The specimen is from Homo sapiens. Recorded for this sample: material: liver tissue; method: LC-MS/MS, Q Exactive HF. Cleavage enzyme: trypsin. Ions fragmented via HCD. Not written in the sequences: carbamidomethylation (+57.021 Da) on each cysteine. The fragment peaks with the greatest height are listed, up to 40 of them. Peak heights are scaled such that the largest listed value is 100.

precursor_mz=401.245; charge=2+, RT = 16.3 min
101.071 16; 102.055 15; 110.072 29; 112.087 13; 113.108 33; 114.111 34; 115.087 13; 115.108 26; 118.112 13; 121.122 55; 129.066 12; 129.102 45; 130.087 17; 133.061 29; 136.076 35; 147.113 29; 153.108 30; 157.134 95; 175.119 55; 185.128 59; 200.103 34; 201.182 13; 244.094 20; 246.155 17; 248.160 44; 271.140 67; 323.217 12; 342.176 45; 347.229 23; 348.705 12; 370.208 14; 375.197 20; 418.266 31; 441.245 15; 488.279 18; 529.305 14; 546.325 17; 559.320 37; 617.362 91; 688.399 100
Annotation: 147.11 (y1); 248.16 (y2); 347.23 (y3); 418.27 (y4); 546.33 (y5); 617.36 (y6); 688.40 (y7); 185.13 (b2); 129.10 (y1-H2O); 130.09 (y1-NH3); 157.13 (a2); 200.10 (internal-AQ); 271.14 (internal-AAQ); 342.18 (internal-AAQA); 370.21 (internal-AQAV); 101.07 (immonium Q)
Peptide call: IAAQAVTK
How sure: 99%
Modifications: none | Chemical formula: C35H64N10O11 | Monoisotopic mass: 800.4756 Da | Explained intensity: 56% | Protein: GTPase IMAP family member 7 (GIMAP7, Q8NHV1) | Observed mass: 800.475 Da